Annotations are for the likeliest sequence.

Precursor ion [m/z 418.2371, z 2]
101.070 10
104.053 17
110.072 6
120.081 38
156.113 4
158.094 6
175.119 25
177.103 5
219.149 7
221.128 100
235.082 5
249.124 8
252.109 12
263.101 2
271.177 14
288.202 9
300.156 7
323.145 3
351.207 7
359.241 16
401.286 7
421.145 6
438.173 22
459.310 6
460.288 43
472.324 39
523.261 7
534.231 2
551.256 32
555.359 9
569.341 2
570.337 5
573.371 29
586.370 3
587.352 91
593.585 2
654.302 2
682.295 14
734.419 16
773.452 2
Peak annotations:
y1+ +R 175.12
y2+ +L 288.20
y3+ +L 401.29
y4+ +A 472.32
y5+ +D 587.35
y6+ +F 734.42
b2+ +TF 249.12
y1-NH3+ 158.09
y2-NH3+ 271.18
y5-H2O+ 569.34
a2+ 221.13
int. FD 263.10
int. DAL 300.16
imm. F 120.08
Match: TFDALLR [99%]
PTMs: none | Elemental formula: C38H62N10O11 | Matched intensity: 57% | From protein: Dynein, axonemal, heavy chain 3, isoform D (Dnah3, Q9VZ77) | Position in protein: 2191-2197 | Organism: Drosophila melanogaster | Measured neutral mass: 834.460 Da
Likely also present: NHADLMLTAIR (3+, m/z 418.89): b2+ 252.11, b3+ 323.15, y3+ 359.24, b4+ 438.17, y4+ 460.29, b5+ 551.26, y5+ 573.37, b6+ 682.30

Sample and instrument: Sample origin: Drosophila melanogaster. Conditions of this sample: strain: w1118; material: sperm from seminal vesicles; time: 7 days old; medium: cornmeal medium. Digestion enzyme: trypsin. The experiment used Q Exactive as its mass spectrometer.